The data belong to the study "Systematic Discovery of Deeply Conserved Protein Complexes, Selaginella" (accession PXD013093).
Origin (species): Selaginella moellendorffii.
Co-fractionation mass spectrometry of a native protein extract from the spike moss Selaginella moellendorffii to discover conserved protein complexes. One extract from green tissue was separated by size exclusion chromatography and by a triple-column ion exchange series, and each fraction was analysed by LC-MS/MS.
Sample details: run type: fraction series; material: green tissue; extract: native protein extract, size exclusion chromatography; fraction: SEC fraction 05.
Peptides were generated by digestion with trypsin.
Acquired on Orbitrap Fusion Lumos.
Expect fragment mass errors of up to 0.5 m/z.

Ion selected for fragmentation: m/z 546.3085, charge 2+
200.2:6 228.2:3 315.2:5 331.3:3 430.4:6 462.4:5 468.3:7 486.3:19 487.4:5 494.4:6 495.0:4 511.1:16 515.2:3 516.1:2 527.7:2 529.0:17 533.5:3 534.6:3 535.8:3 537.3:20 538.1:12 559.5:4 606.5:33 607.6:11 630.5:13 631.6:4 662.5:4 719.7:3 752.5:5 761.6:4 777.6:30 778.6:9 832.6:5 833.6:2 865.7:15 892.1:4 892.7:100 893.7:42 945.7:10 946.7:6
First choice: AKDFAEVALK (high)
Mods: none
Elemental formula: C50H82N12O15
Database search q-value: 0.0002
Measured neutral mass: 1090.602 Da
Annotation:
| m/z | ion |
|---|---|
| 200.2 | b2 |
| 315.2 | b3 |
| 331.3 | y3 |
| 430.4 | y4 |
| 462.4 | b4 |
| 511.1 | y9^2 |
| 533.5 | b5 |
| 537.3 | prec-H2O^2 |
| 559.5 | y5 |
| 630.5 | y6 |
| 631.6 | y6 M+1 |
| 662.5 | b6 |
| 761.6 | b7 |
| 777.6 | y7 |
| 778.6 | y7 M+1 |
| 832.6 | b8 |
| 833.6 | b8 M+1 |
| 892.7 | y8 |
| 893.7 | y8 M+1 |
| 945.7 | b9 |
| 946.7 | b9 M+1 |